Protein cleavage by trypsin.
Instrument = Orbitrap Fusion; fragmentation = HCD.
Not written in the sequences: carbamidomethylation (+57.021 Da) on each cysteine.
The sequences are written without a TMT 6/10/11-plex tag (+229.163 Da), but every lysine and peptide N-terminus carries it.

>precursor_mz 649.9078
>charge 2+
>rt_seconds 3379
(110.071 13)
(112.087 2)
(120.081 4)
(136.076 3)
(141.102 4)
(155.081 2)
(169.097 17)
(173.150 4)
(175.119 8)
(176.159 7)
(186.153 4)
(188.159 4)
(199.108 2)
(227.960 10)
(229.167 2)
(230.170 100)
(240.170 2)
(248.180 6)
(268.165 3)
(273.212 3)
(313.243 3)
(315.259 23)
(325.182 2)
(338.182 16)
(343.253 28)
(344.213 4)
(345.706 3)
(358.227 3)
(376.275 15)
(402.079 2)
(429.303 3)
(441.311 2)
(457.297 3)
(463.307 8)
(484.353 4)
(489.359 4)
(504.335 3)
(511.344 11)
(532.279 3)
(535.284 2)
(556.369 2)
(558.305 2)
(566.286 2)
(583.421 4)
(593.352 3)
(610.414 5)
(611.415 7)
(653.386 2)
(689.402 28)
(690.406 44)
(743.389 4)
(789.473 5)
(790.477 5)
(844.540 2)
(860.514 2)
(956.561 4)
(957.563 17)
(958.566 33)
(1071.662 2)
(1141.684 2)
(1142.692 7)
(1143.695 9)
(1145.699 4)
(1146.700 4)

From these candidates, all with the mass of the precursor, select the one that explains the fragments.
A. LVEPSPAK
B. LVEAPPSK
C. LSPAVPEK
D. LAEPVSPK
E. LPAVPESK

Result: E, LPAVPESK. Counting the matched b and y ions gives 3 for A, 4 for B, 3 for C, 3 for D and 7 for E.

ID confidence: 0.95
Labelled peaks:
230.170: tag ion
268.165: internal-PAV
315.259: a1
343.253: b1
376.275: y1
463.307: y2
511.344: b3
610.414: b4
689.402: y4
956.561: y7